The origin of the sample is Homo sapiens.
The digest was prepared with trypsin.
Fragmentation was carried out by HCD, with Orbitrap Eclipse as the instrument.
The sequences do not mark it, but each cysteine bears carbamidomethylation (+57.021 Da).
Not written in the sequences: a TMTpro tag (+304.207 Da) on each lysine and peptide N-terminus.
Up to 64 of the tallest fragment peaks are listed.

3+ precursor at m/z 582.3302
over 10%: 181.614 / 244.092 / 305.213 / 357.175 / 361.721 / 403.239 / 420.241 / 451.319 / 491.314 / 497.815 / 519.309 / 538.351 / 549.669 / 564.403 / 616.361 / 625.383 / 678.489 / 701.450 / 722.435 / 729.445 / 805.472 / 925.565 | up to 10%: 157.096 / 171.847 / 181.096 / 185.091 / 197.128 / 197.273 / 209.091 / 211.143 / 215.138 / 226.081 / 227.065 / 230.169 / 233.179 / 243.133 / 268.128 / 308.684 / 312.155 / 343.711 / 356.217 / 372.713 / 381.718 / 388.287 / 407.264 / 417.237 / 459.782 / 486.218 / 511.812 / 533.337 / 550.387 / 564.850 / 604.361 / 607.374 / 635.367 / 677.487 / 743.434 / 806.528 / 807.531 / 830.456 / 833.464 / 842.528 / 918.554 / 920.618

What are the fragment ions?
y(1) +K	451.319
y(2) +S	538.351
y(3) +S	625.383
y(4) +P	722.435
y(4)²⁺	361.721
b(1) +D	420.241
b(2) +V	519.309
b(3) +P	616.361
b(4) +L	729.445
b(5) +L	842.528
y(3)-H2O	607.374
y(5)-H3PO4	805.472
y(5)-H3PO4²⁺	403.239
y(6)-H3PO4	918.554
y(6)-H3PO4²⁺	459.782
y(8)-H3PO4²⁺	564.850
b(6)-H3PO4	925.565
a(2)	491.314
a(4)	701.450
precursor-H3PO4³⁺	549.669
internal PS-CO	157.096
internal PS	185.091
internal VP	197.128
internal PL	211.143
intact tag	305.213

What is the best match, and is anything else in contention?
- DVPLLT[Phospho]PSSK [firm]

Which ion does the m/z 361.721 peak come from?
m/z: 361.721 | Ion: y(4)²⁺ | Description: the last 4 residues (PSSK), charge 2+

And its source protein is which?
Protein C-ets-1 (ETS1, P14921), residues 33 to 42.

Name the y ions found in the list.
y1, y2, y3 and y4.